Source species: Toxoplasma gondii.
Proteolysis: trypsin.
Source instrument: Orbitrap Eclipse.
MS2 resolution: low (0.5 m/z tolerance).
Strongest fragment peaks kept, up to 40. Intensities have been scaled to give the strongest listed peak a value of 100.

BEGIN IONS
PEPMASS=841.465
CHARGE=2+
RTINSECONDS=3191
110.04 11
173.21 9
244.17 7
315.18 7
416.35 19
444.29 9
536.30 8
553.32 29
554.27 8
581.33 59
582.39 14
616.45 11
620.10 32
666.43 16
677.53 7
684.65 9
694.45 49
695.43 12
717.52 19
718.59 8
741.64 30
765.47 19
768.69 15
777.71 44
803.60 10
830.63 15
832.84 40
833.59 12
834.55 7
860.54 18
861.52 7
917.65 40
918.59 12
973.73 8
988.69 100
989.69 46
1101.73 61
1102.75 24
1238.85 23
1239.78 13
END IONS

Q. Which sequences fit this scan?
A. SLNEHIASLTAELRK
Match confidence: 0.99

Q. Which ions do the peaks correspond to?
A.
imm. H: 110.04
a(2): 173.21
b(3): 315.18
y(3) or a(4): 416.35
b(4): 444.29
a(5): 553.32
b(5): 581.33
b(5) 13C: 582.39
y(5): 616.45
y(11)++: 620.10
a(6): 666.43
b(6)-NH3: 677.53
y(12)++: 684.65
b(6): 694.45
b(6) 13C: 695.43
y(6): 717.52
y(6) 13C: 718.59
y(13)++: 741.64
b(7): 765.47
b(14)++: 768.69
y(7): 830.63
prec-H2O++: 832.84
y(8): 917.65
y(8) 13C: 918.59
y(9): 988.69
y(9) 13C: 989.69
y(10): 1101.73
y(10) 13C: 1102.75
y(11): 1238.85
y(11) 13C: 1239.78